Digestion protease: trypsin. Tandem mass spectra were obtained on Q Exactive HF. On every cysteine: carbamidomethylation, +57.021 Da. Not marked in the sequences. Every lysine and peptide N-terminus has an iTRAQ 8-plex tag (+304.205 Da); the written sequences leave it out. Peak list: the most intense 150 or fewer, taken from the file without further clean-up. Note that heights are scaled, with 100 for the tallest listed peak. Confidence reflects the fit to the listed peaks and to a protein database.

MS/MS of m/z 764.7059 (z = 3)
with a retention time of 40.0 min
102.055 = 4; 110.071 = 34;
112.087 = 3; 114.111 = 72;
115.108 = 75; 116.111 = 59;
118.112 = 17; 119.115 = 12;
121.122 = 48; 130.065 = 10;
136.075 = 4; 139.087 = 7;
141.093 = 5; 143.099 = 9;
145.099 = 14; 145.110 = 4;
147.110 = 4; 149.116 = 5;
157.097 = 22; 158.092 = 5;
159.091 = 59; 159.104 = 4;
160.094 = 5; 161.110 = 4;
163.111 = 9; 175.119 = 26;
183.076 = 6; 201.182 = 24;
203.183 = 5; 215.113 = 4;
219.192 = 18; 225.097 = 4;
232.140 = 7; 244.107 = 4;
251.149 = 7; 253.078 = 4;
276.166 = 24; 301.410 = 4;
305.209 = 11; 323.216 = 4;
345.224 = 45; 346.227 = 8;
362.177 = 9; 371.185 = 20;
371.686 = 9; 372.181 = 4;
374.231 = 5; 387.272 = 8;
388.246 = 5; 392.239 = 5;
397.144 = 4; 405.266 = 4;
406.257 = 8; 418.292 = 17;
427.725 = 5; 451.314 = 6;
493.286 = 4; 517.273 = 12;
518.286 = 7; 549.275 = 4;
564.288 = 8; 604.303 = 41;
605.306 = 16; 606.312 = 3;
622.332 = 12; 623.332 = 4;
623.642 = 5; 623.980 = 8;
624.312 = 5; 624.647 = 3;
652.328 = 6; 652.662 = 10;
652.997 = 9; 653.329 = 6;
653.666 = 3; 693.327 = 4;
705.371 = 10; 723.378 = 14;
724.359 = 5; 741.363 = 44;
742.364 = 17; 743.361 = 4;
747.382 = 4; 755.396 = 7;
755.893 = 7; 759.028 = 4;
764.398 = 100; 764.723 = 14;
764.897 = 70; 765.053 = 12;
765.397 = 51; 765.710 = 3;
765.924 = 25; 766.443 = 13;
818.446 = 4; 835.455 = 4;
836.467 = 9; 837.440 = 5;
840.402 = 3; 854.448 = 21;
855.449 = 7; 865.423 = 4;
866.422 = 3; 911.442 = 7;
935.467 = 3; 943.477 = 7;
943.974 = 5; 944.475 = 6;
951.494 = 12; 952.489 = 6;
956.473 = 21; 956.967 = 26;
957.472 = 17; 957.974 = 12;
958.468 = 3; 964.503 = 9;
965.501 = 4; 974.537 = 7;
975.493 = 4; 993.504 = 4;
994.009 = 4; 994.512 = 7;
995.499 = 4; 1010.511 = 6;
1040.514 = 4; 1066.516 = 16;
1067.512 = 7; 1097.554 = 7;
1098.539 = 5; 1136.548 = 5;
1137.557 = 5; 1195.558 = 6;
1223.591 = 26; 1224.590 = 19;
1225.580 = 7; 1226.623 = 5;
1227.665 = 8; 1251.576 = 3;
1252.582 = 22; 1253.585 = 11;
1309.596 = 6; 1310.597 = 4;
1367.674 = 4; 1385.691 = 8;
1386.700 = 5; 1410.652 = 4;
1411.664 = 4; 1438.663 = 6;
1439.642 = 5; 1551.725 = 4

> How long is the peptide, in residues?
Peptide length = 18 residues.

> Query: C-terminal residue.
Arginine, written R.

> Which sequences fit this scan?
  TSETIDDEGWLHSGDIGR - 99%

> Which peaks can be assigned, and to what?
175.119	y1 +R
232.140	y2 +G
345.224	y3 +I
517.273	y5 +GD
604.303	y6 +S
741.363	y7 +H
371.185	y7 2+
854.448	y8 +L
427.725	y8 2+
1040.514	y9 +W
1097.554	y10 +G
549.275	y10 2+
406.257	b1 +T
493.286	b2 +S
622.332	b3 +E
723.378	b4 +T
836.467	b5 +I
951.494	b6 +D
1066.516	b7 +D
1195.558	b8 +E
1252.582	b9 +G
1438.663	b10 +W
1551.725	b11 +L
158.092	y1-NH3
215.113	y2-NH3
362.177	y7-H2O 2+
705.371	b4-H2O
818.446	b5-H2O
1224.590	a9
225.097	int. HS
244.107	int. GW
251.149	int. LH
397.144	int. HSGD
102.055	imm E
110.071	imm H
112.087	imm R-NH3
159.091	imm W
114.111	reporter ion
115.108	reporter ion
116.111	reporter ion
118.112	reporter ion
119.115	reporter ion
121.122	reporter ion
160.094	imm W isotope
346.227	y3 isotope
371.686	y7 2+ isotope
605.306	y6 isotope
606.312	y6 2nd isotope
623.332	b3 isotope
742.364	y7 isotope
743.361	y7 2nd isotope
855.449	y8 isotope
952.489	b6 isotope
1067.512	b7 isotope
1253.585	b9 isotope
Apparently also in the isolation window: SGDEFAVLETR, charge 2, m/z 764.40; its peaks: y2 276.166, b3 564.288, b5 840.402, b6 911.442, y8 964.503, b7 1010.511, y10 1136.548